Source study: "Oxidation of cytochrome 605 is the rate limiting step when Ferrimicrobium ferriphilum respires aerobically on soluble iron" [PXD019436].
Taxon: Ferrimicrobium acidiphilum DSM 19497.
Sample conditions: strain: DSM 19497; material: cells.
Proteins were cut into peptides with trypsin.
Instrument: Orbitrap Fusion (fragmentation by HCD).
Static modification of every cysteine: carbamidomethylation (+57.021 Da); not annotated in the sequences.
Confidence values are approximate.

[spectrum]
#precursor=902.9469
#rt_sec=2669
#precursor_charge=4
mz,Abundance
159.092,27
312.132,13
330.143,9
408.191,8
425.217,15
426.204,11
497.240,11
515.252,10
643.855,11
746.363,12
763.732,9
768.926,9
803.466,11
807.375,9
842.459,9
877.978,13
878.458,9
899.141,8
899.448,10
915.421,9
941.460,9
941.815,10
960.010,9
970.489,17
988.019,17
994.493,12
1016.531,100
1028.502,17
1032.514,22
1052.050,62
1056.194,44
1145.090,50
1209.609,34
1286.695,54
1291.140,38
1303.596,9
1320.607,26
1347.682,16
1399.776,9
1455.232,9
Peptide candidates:
1) ANGSIAN(+0.98)ASGALYEWAGGYAFHLPTVADAGKIEASK (likely)
2) AN(+0.98)GSIANASGALYEWAGGYAFHLPTVADAGKIEASK (long shot)
These differ only in where the modification sits.
Source protein: Uncharacterized protein (FEAC_09450, A0A0D8FVC6) | Protein positions: 639-674
Peaks accounted for (top candidate): 159.09 -> W immonium | 312.13 -> b4-H2O | 330.14 -> b4 | 425.22 -> b5-H2O | 426.20 -> b5-NH3 | 497.24 -> b6-NH3 | 643.86 -> y13++ | 763.73 -> y22+++ | 768.93 -> y15++ | 803.47 -> y8 | 842.46 -> y16++ | 877.98 -> y17++ | 915.42 -> b11 | 970.49 -> y28+++ | 988.02 -> y19++ | 1016.53 -> y20++ | 1028.50 -> b12 | 1032.51 -> y30+++ | 1052.05 -> y21++ | 1056.19 -> y31+++ | 1145.09 -> y22++ | 1209.61 -> y23++ | 1286.70 -> y13 | 1291.14 -> y24++ | 1303.60 -> b14-NH3 | 1320.61 -> b14 | 1347.68 -> y25++ | 1399.78 -> y14 | 1455.23 -> y28++